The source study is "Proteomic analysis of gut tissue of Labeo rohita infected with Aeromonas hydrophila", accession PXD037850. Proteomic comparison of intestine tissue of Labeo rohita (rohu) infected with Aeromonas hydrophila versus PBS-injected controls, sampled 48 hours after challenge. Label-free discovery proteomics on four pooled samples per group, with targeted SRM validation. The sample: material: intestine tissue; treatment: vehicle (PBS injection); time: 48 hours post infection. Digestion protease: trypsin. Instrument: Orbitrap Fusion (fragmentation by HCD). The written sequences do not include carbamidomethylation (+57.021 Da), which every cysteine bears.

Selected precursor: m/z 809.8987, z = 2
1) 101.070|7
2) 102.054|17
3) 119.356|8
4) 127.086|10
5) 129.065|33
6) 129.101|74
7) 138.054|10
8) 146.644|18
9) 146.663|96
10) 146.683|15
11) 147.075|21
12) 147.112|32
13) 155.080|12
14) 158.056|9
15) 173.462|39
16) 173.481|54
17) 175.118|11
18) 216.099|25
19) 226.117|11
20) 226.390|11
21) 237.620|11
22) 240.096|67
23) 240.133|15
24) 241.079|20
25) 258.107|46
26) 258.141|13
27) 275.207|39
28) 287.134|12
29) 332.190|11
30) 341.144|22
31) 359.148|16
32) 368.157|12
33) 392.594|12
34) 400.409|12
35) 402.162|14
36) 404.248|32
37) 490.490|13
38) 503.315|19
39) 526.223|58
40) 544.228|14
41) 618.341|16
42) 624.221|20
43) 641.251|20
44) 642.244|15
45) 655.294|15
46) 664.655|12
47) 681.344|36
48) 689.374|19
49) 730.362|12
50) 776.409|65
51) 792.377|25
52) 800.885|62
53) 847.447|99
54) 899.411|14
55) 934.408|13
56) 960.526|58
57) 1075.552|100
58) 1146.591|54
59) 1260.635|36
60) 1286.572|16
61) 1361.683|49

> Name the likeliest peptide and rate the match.
EQTNADLASADVEKK
Conf.: near certain, 99%
Competing matches: n/a

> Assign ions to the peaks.
1075.552 [y10], 847.447 [y8], 129.101 [y1-H2O], 240.096 [b2-H2O], 776.409 [y7], 800.885 [precursor-H2O^2], 960.526 [y9], 526.223 [b5-H2O], 1146.591 [y11], 1361.683 [y13], 258.107 [b2], 275.207 [y2], 681.344 [y13^2], 1260.635 [y12], 404.248 [y3], 147.112 [y1], 341.144 [b3-H2O], 241.079 [b2-NH3], 641.251 [b6-H2O], 689.374 [y6], 503.315 [y4], 102.054 [a1], 618.341 [y5], 240.133 [int. EK-H2O], 402.162 [int. TNAD], 544.228 [b5], 258.141 [int. EK], 287.134 [int. TNA], 101.070 [Q immonium]

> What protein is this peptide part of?
Troponin cardiac muscle isoforms-like protein (ROHU_001063, A0A498P2N6), residues 103 to 117 (not unique: other genes encoding it, 1).